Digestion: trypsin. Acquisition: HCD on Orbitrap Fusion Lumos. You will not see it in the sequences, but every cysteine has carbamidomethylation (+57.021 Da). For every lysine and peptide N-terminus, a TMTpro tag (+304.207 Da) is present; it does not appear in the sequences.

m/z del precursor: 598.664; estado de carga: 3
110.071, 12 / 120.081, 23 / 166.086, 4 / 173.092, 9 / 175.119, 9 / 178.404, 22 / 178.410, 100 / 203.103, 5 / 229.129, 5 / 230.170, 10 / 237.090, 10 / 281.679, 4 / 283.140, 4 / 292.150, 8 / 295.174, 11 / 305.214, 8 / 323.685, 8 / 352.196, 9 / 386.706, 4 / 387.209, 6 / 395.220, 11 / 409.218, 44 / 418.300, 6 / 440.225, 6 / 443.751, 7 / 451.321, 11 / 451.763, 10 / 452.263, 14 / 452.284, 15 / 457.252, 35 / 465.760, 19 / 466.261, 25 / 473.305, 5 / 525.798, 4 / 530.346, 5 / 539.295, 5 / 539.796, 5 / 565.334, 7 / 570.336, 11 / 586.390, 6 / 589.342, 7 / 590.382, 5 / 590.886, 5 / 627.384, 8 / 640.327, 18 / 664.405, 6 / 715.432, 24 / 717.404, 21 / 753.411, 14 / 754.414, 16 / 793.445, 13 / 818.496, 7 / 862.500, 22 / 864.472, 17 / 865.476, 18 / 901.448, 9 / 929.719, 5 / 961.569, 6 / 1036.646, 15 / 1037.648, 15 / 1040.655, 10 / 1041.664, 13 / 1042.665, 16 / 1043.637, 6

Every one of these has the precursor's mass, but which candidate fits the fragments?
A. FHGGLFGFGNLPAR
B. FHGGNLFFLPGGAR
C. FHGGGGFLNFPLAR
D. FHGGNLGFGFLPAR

Select B (FHGGNLFFLPGGAR). Matched b and y fragment ions: 7 for A, 14 for B, 9 for C and 9 for D.

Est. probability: 0.99
Peaks accounted for: 110.071 imm. H, 120.081 imm. F, 175.119 y1, 229.129 y5^2, 283.140 internal-PGGA, 295.174 b2^2, 305.214 cleaved tag, 323.685 b3^2, 352.196 b4^2, 409.218 b5^2, 440.225 y5-NH3, 452.284 b1, 457.252 y5, 465.760 b6^2, 539.295 b7^2, 539.796 b7^2 13C, 570.336 y6, 589.342 b2, 717.404 y7, 864.472 y8, 865.476 y8 13C